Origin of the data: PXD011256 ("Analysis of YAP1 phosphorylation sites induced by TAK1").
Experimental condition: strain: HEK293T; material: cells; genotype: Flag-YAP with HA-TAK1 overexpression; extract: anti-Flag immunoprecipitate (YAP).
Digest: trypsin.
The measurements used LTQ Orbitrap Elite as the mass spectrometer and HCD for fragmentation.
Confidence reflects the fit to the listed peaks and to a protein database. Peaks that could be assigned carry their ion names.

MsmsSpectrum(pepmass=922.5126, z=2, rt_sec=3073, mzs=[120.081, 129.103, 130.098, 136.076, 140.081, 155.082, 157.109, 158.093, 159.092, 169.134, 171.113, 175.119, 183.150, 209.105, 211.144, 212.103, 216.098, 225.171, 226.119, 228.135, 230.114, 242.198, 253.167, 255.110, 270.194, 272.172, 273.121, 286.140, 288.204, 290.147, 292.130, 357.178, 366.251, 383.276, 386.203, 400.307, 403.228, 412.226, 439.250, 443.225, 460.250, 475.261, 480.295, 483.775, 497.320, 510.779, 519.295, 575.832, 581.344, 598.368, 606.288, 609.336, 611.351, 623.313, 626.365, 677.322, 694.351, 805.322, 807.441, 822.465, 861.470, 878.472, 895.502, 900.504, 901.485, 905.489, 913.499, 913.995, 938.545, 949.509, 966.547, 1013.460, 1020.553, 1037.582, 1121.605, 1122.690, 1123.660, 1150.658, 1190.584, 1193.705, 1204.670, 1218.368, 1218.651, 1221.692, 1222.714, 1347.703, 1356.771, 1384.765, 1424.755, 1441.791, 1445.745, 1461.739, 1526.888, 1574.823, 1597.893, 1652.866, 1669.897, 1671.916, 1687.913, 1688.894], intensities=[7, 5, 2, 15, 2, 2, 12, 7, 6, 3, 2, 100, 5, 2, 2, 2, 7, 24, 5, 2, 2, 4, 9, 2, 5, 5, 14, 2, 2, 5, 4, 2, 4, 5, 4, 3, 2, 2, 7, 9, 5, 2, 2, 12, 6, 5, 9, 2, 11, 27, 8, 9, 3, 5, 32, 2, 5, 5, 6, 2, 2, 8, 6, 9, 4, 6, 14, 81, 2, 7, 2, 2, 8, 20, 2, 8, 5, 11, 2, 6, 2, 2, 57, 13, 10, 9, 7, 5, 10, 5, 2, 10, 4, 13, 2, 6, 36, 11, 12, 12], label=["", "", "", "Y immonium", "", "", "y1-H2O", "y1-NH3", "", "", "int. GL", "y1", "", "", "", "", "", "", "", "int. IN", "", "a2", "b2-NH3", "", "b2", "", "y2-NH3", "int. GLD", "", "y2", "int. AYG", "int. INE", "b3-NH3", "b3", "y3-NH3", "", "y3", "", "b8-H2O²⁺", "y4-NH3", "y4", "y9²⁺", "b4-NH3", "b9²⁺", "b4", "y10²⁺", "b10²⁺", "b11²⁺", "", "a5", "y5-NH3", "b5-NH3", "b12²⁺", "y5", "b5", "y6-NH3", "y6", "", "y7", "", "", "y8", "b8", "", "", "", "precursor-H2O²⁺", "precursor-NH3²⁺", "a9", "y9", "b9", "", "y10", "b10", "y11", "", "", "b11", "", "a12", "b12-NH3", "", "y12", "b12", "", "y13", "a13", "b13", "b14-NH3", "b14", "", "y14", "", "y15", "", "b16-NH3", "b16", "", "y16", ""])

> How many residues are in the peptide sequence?
Residues: 17.

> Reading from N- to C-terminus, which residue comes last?
That is arginine (R).

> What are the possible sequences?
- RIINEPTAAAIAYGLDR, near certain, 99%

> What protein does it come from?
Heat shock 70 kDa protein 1A (HSPA1A, P0DMV8), residues 171 to 187 (not unique: other genes encoding it, 1).